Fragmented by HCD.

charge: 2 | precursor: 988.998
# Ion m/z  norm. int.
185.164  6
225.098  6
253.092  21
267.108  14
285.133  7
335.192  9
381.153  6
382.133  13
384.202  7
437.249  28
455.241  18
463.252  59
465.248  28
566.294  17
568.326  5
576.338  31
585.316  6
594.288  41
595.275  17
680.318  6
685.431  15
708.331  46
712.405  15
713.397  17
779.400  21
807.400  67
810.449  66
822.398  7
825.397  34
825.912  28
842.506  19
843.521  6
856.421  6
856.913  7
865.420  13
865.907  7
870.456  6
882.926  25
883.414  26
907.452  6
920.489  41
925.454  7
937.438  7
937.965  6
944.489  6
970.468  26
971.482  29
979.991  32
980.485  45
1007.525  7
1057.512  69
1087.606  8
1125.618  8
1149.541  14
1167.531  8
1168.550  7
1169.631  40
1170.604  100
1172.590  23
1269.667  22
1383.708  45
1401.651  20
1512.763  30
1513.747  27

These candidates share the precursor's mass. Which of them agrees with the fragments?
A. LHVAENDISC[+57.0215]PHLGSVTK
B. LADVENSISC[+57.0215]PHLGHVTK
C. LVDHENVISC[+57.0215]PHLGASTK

LVDHENVISC[+57.0215]PHLGASTK (C). How many b and y ions match? 1 for A, 1 for B and 22 for C.

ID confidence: very strong
Annotated peaks: 1170.60 = y11, 1057.51 = y10, 807.40 = b7, 810.45 = y8, 463.25 = y5, 708.33 = b6, 1383.71 = y13, 980.49 = prec-NH3(2+), 594.29 = b5, 920.49 = b8, 825.40 = y15(2+), 979.99 = prec-H2O(2+), 576.34 = y6, 1512.76 = y14, 465.25 = b4, 437.25 = a4, 970.47 = y9, 882.93 = y16(2+), 1269.67 = y12, 253.09 = int(DH), 1401.65 = b12, 566.29 = a5, 713.40 = y7, 1149.54 = b10-H2O, 267.11 = int(HE), 865.42 = b16(2+), 335.19 = y3, 1167.53 = b10, 856.91 = b16-NH3(2+), 1007.53 = b9, 185.16 = a2, 381.15 = int(HEN), 856.42 = b16-H2O(2+), 225.10 = int(DH-CO)